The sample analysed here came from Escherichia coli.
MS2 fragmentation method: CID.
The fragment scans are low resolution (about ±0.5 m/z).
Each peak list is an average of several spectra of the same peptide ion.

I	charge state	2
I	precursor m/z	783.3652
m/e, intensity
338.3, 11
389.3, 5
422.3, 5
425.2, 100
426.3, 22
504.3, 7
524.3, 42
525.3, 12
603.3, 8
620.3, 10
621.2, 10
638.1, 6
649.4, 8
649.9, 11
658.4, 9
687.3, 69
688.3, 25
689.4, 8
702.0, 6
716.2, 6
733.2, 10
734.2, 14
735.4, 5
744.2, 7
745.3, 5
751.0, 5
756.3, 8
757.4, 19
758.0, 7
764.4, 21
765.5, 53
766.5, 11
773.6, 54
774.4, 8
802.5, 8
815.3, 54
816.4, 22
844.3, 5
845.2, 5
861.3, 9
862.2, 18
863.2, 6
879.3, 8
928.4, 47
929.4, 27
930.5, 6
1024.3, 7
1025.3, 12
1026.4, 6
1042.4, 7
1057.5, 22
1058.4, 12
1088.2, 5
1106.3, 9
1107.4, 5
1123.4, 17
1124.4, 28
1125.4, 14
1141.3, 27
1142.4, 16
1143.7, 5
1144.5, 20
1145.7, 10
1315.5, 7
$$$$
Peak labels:
m/z 338.3: y(2) +YR
m/z 425.2: y(3) +S
m/z 524.3: y(4) +V
m/z 687.3: y(5) +Y
m/z 815.3: y(6) +Q
m/z 928.4: y(7) +L
m/z 1057.5: y(8) +E
m/z 1144.5: y(9) +S
m/z 1315.5: y(11) +GN
m/z 658.4: y(11)++
m/z 702.0: y(12)++ +S
m/z 638.1: b(6)
m/z 879.3: b(8) +LQ
m/z 1042.4: b(9) +Y
m/z 649.4: y(11)-H2O++
m/z 621.2: b(6)-NH3
m/z 733.2: b(7)-H2O
m/z 734.2: b(7)-NH3
m/z 861.3: b(8)-H2O
m/z 1024.3: b(9)-H2O
m/z 1025.3: b(9)-NH3
m/z 1123.4: b(10)-H2O
m/z 1124.4: b(10)-NH3
m/z 426.3: y(3) isotope
m/z 525.3: y(4) isotope
m/z 688.3: y(5) isotope
m/z 816.4: y(6) isotope
m/z 929.4: y(7) isotope
m/z 1026.4: b(9)-NH3 isotope
m/z 1058.4: y(8) isotope
m/z 1125.4: b(10)-NH3 isotope
m/z 1145.7: y(9) isotope
Suggested sequence: YSGNSELQYVSYR
Confidence in the match: 0.99
Not ruled out: none in contention
Formula: C69H100N18O24